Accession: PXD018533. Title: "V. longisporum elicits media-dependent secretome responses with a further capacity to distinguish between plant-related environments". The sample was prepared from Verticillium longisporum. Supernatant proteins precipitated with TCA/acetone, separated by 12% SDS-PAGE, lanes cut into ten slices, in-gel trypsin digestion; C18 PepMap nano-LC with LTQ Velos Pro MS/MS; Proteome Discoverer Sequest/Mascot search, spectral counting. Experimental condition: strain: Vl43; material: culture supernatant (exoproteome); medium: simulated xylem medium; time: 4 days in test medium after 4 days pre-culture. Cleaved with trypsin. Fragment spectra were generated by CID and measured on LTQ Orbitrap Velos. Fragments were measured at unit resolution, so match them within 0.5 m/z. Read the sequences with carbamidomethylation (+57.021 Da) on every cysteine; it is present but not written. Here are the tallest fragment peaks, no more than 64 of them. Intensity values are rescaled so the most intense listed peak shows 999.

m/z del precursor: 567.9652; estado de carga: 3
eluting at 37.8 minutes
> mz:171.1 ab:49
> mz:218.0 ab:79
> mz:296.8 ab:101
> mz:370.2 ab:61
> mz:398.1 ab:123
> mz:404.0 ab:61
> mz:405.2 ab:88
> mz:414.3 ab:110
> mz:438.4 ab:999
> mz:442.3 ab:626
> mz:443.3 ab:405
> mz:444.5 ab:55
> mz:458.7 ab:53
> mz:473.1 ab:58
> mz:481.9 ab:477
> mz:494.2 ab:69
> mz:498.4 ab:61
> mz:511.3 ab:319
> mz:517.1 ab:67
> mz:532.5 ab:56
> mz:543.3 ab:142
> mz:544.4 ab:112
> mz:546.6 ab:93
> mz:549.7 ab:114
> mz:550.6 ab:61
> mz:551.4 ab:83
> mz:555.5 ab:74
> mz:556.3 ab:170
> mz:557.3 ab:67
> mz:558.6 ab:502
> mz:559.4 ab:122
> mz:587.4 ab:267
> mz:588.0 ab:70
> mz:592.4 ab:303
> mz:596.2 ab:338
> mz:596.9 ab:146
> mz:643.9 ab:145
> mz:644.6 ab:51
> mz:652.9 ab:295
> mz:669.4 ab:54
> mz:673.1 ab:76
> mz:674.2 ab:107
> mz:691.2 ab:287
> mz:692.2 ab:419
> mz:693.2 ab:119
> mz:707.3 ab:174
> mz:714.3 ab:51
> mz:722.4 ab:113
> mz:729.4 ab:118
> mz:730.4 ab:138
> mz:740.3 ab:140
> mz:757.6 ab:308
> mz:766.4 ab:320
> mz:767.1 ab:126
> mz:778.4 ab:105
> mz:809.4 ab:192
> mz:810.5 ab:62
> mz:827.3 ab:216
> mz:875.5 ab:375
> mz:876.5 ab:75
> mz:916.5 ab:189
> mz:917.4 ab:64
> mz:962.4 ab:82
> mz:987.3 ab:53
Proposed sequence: AVNILGTASPADPGYGAK
Posterior probability: 99%
Elemental formula: C75H120N20O25; Theoretical neutral mass: 1700.8733 Da; Intensity explained: 53%; Bond coverage: 11 of 17; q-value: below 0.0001; Residues the ladder does not order: A1-V2, N3-I4, G6-T7, P13-Y15, A17-K18
Identified fragments: 171.1 is b2; 218.0 is y2; 296.8 is y6^2; 398.1 is b4; 405.2 is b9-18^2; 414.3 is b9^2; 438.4 is y9^2 or y4; 481.9 is y10^2; 494.2 is b5-17; 498.4 is b11^2; 511.3 is b5; 517.1 is y11^2; 587.4 is y13-18^2; 592.4 is y6; 596.2 is y13^2; 643.9 is y14-18^2; 652.9 is y14^2; 669.4 is b7; 707.3 is y7; 714.3 is b15^2; 722.4 is b8-18; 740.3 is b8; 766.4 is y16^2; 778.4 is y8; 809.4 is b9-18; 810.5 is b9-18 iso1; 827.3 is b9; 875.5 is y9; 876.5 is y9 iso1; 962.4 is y10